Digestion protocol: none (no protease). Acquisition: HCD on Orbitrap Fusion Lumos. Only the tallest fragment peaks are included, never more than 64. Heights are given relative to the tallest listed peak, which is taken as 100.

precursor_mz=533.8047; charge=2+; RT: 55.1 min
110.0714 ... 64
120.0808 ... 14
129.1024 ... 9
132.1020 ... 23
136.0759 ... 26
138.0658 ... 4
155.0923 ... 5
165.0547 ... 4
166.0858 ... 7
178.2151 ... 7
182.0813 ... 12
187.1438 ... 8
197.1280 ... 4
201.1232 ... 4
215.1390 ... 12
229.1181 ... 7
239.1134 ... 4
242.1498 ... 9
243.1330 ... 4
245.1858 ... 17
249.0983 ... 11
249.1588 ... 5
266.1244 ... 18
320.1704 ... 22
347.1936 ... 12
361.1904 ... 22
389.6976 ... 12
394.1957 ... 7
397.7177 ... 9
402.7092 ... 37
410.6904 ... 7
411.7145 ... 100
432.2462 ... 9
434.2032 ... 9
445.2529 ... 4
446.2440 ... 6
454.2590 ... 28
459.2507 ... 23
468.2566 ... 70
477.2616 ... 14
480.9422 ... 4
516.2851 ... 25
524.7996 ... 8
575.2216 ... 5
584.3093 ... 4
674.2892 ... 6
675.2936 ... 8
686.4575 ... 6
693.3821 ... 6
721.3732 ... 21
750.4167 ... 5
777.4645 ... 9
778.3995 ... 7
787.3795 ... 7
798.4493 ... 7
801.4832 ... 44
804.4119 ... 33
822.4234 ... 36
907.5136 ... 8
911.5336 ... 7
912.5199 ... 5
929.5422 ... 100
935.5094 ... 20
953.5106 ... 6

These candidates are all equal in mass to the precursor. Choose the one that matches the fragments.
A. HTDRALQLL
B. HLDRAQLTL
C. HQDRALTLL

Choose C, HQDRALTLL.

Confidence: almost certain
Fragment matches:
| m/z | ion |
|---|---|
| 411.7145 | b7++ |
| 929.5422 | y8 |
| 468.2566 | b8++ |
| 110.0714 | imm H |
| 801.4832 | y7 |
| 402.7092 | b7-H2O++ |
| 822.4234 | b7 |
| 804.4119 | b7-H2O |
| 132.1020 | y1 |
| 459.2507 | b8-H2O++ |
| 361.1904 | b6++ |
| 721.3732 | b6 |
| 935.5094 | b8 |
| 266.1244 | b2 |
| 245.1858 | y2 |
| 215.1390 | internal LT |
| 249.0983 | b2-NH3 |
| 187.1438 | internal LT-CO |
| 524.7996 | parent-H2O++ |
| 907.5136 | a8 |
| 911.5336 | y8-H2O |
| 686.4575 | y6 |
| 693.3821 | a6 |
| 912.5199 | y8-NH3 |
| 197.1280 | internal LT-H2O |